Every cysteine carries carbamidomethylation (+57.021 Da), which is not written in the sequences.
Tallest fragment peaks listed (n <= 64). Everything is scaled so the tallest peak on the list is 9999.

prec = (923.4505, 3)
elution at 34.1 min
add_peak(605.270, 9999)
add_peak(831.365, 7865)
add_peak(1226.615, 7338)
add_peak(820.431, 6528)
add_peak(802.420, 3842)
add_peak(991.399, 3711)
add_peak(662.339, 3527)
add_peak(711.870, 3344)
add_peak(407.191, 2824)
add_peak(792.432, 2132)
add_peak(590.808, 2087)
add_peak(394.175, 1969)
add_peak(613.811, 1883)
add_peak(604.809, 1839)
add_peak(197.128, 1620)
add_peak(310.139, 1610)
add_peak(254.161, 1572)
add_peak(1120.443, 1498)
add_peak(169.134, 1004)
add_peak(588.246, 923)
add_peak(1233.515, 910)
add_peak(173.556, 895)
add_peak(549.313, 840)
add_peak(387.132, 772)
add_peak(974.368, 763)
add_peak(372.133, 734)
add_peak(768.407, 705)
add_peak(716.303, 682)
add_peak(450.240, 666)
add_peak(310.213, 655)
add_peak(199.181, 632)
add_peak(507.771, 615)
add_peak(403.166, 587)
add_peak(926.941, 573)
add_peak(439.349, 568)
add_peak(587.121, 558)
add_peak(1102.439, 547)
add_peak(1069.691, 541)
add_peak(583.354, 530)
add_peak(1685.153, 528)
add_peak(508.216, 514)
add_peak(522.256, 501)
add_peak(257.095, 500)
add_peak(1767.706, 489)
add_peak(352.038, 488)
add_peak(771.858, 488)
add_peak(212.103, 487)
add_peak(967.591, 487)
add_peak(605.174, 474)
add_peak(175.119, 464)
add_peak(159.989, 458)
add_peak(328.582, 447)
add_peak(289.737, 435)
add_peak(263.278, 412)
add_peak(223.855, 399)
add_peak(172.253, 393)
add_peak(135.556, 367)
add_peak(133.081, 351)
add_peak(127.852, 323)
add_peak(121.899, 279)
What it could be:
1. RPPPTPSSPPPDPVLLECPEPNCSK, 99%
Modifications: only the fixed ones
Chemical formula: C120H190N32O39S2
Error: -0.5 ppm
Backbone bonds with an ion: 14 of 24
Measured neutral mass: 2767.330 Da
Order not shown by the fragments: R1-P2, P3-T5, P6-S8, P11-D12, P19-E20, C23-K25
Peaks accounted for:
| m/z | ion |
|---|---|
| 605.270 | y5 |
| 831.365 | y7 |
| 1226.615 | b12 |
| 820.431 | b8 |
| 802.420 | b8-H2O |
| 991.399 | y8 |
| 662.339 | b13^2+ |
| 711.870 | b14^2+ |
| 407.191 | internal PPPD |
| 792.432 | a8 |
| 394.175 | y3 |
| 613.811 | b12^2+ |
| 604.809 | b12-H2O^2+ |
| 197.128 | internal PV |
| 310.139 | internal PPD |
| 254.161 | b2 |
| 1120.443 | y9 |
| 169.134 | internal PV-CO |
| 588.246 | y5-NH3 |
| 1233.515 | y10 |
| 549.313 | b5 |
| 387.132 | internal ECP |
| 974.368 | y8-NH3 |
| 372.133 | internal PNC |
| 768.407 | b15^2+ |
| 716.303 | y6-H2O |
| 450.240 | b9-H2O^2+ |
| 310.213 | internal PVL |
| 507.771 | b10^2+ |
| 403.166 | internal LEC |
| 508.216 | y4 |
| 212.103 | internal PN |

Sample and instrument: The proteins were cleaved with trypsin. MS used: Orbitrap Fusion.